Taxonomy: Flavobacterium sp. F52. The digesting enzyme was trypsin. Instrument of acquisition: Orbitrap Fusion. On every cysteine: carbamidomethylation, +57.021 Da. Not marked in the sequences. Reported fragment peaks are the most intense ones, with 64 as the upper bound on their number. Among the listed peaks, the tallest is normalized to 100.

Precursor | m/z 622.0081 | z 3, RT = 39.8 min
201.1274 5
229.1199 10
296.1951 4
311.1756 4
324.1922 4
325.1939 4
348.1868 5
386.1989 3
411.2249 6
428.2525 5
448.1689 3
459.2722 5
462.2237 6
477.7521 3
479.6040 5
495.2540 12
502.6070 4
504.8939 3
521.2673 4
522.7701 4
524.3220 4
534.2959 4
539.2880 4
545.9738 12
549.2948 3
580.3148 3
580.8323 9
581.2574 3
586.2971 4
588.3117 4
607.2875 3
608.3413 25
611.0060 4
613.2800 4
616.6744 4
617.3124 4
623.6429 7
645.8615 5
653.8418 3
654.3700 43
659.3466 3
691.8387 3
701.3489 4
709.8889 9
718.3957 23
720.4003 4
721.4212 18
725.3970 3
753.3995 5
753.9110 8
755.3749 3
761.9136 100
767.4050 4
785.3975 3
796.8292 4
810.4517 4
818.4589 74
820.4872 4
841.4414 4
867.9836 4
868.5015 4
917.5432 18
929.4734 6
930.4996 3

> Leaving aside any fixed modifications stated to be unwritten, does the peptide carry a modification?
The answer is no.

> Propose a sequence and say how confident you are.
EVISQFDKPVLLFSGGK (0.99)

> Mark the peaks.
229.1199 -> b2, 324.1922 -> b3-H2O, 348.1868 -> y4, 411.2249 -> b4-H2O, 459.2722 -> y9^2, 495.2540 -> y5, 522.7701 -> b9^2, 539.2880 -> b5-H2O, 545.9738 -> y15^3, 580.8323 -> y11^2, 608.3413 -> y6, 645.8615 -> y12-NH3^2, 654.3700 -> y12^2, 709.8889 -> y13-NH3^2, 718.3957 -> y13^2, 721.4212 -> y7, 753.3995 -> y14-NH3^2, 761.9136 -> y14^2, 818.4589 -> y15^2, 820.4872 -> y8, 867.9836 -> y16^2, 917.5432 -> y9, 929.4734 -> b8-H2O